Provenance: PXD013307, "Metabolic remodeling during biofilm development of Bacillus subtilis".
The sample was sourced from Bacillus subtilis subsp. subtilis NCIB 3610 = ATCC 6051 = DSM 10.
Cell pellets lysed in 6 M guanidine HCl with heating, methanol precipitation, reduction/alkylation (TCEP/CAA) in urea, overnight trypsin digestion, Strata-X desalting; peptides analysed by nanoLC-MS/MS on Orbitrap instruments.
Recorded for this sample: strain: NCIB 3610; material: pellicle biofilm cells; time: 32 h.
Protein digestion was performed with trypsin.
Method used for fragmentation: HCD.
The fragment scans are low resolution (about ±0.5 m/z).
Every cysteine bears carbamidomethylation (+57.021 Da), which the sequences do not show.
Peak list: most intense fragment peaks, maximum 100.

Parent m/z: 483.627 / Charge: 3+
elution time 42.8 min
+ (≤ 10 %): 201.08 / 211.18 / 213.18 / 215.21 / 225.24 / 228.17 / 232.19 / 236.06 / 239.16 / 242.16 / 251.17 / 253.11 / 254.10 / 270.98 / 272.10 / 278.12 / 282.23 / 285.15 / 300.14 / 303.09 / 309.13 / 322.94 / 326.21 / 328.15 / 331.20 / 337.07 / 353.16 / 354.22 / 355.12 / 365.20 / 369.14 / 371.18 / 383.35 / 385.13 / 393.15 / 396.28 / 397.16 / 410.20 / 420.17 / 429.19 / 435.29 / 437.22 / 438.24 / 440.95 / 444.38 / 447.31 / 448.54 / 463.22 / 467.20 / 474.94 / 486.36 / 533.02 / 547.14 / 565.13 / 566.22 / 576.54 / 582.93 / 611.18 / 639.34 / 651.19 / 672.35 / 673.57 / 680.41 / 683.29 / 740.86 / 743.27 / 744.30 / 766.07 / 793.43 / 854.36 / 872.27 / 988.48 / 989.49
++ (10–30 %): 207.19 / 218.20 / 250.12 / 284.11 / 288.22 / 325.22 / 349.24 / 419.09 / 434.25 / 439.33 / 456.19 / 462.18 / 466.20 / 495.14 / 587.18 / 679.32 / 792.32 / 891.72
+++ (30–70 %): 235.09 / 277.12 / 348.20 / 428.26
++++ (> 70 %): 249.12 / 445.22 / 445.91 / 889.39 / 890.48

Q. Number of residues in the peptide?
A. 13 residues.

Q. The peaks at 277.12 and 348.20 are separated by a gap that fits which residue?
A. Taking the difference yields 71.08, in agreement with alanine (A), residue mass 71.04.

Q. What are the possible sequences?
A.
* IYALVPLNHPLAK, probability 99%

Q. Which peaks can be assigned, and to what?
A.
- y2-NH3, 201.08
- y2, 218.20
- a2, 249.12
- b2, 277.12
- y3, 331.20
- b3, 348.20
- y4-H2O, 410.20
- y4, 428.26
- y4 M+1, 429.19
- y8++, 445.22
- y9++, 495.14
- y11++, 587.18
- y6, 679.32
- y6 M+1, 680.41
- y7, 792.32
- y7 M+1, 793.43
- y8, 889.39
- y9, 988.48
- y9 M+1, 989.49

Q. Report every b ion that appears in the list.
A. b2 and b3.

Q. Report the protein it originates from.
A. Transcriptional dual regulator GltC (gltC, P20668), residues 166 to 178.

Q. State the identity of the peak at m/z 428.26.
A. m/z 428.26: y4, the last 4 residues (PLAK), charge 1+.